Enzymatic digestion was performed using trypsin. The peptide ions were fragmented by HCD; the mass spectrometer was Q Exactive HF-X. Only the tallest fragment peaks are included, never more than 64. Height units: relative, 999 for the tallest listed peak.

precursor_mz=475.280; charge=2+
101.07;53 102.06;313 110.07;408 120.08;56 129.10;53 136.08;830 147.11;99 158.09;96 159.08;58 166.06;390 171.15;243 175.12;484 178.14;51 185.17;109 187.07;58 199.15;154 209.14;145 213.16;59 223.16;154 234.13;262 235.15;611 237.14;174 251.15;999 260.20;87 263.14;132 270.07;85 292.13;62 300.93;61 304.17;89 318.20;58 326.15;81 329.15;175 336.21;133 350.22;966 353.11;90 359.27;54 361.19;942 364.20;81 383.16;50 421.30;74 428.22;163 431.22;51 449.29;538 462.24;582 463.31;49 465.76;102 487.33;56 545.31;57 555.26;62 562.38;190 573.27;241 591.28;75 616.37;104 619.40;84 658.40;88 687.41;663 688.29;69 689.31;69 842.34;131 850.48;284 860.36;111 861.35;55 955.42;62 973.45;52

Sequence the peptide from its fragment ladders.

The precursor ion (m/z 475.280, charge 2+) has a neutral mass of 948.545 Da.

The y series goes from the C-terminus, and its starting value is water plus a proton (19.018):
y1 147.11: +128.09 = K
y2 260.20: +113.09 = L/I
y3 359.27: +99.07 = V
y4 487.33: +128.06 = Q
y5 616.37: +129.04 = E
y6 687.41: +71.04 = A
y7 850.48: +163.07 = Y
How far from the last y ion to MH+? 99.07 = V

b series, read from the N-terminus, beginning at a proton (1.007):
b2 263.14: +262.13 = a gap that could be V + Y
b? 591.28: +328.14 = a gap that this step does not resolve
The gap from the last b ion to the whole peptide (MH+, less water) is 340.26, which corresponds to a gap that this step does not resolve

VYAEQVIK, calculated mass 948.528 Da, is the peptide that was matched. Telling L from I takes more than these masses.

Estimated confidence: good, 90%
Interpreted peaks:
101.07	imm(Q)
102.06	imm(E)
129.10	y1-18
136.08	imm(Y)
147.11	y1
235.15	a2
260.20	y2
263.14	b2
329.15	int AEQ
359.27	y3
428.22	int AEQV
487.33	y4
573.27	b5-18
591.28	b5
616.37	y5
687.41	y6
850.48	y7